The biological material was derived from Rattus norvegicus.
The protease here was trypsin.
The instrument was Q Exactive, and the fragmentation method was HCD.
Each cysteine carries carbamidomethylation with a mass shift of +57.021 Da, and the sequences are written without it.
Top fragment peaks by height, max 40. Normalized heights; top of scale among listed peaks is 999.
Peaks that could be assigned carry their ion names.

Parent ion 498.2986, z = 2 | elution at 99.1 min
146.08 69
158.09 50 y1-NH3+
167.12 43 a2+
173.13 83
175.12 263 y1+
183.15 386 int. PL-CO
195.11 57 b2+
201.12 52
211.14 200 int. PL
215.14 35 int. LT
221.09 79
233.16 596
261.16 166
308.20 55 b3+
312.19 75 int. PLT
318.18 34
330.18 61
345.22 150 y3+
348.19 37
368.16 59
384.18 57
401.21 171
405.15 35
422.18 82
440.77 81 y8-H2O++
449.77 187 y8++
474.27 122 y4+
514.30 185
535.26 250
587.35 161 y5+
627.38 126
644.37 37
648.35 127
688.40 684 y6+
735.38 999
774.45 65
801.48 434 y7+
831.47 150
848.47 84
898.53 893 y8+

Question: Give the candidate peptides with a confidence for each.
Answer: PPLTLEGIR
Est. probability: 0.99

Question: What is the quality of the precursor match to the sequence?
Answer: The computed m/z is 498.2978; the error is therefore +1.5 ppm.

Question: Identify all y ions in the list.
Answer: y1, y3, y4, y5, y6, y7 and y8.

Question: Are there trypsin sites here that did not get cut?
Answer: The peptide contains none.